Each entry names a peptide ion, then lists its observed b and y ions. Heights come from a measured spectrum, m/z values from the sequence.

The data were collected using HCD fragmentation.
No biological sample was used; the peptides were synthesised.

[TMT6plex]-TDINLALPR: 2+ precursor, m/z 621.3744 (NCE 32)
175.119 (290)(y1) 272.172 (260)(y2) 331.218 (90)(b1) 385.256 (60)(y3) 446.245 (530)(b2) 456.293 (80)(y4)
559.329 (120)(b3) 569.377 (70)(y5) 673.372 (540)(b4) 683.420 (150)(y6) 786.456 (350)(b5) 796.504 (730)(y7)
857.493 (1000)(b6) 911.531 (230)(y8) 970.577 (860)(b7)

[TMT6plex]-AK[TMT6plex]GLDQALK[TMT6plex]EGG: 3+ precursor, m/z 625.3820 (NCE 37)
301.207 (50)(b1) 329.736 (40)(b2^2) 358.247 (60)(b3^2) 414.789 (80)(b4^2) 472.302 (1000)(b5^2) 536.332 (290)(b6^2)
571.850 (310)(b7^2) 619.361 (320)(y4) 628.392 (160)(b8^2) 715.487 (40)(b3) 732.445 (170)(y5) 787.469 (170)(y11^2)
803.482 (170)(y6) 828.571 (30)(b4) 931.541 (380)(y7) 943.598 (140)(b5) 1046.568 (90)(y8) 1071.656 (60)(b6)
1142.693 (90)(b7) 1159.652 (30)(y9) 1216.673 (70)(y10) 1255.777 (50)(b8)

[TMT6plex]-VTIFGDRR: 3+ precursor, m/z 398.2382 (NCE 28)
166.114 (1000)(y2^2) 175.119 (140)(y1) 223.627 (20)(y3^2) 252.138 (40)(y4^2) 325.672 (90)(y5^2) 329.239 (70)(b1)
331.220 (70)(y2) 382.214 (20)(y6^2) 430.286 (280)(b2) 432.738 (70)(y7^2) 503.268 (40)(y4) 509.798 (50)(b7^2)
543.370 (180)(b3) 650.337 (10)(y5) 862.487 (120)(b6)

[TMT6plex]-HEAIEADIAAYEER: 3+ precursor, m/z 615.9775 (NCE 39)
175.119 (290)(y1) 184.118 (20)(b1^2) 248.639 (280)(b2^2) 284.158 (530)(b3^2) 304.162 (290)(y2) 340.700 (170)(b4^2)
367.229 (250)(b1) 405.221 (370)(b5^2) 433.204 (70)(y3) 440.740 (120)(b6^2) 496.272 (410)(b2) 498.253 (420)(b7^2)
567.309 (1000)(b3) 596.267 (230)(y4) 667.305 (460)(y5) 680.393 (320)(b4) 738.342 (710)(y6) 740.352 (30)(y13^2)
809.435 (160)(b5) 851.426 (220)(y7) 880.473 (40)(b6) 966.453 (150)(y8) 995.500 (350)(b7) 1037.490 (100)(y9)
1166.532 (50)(y10)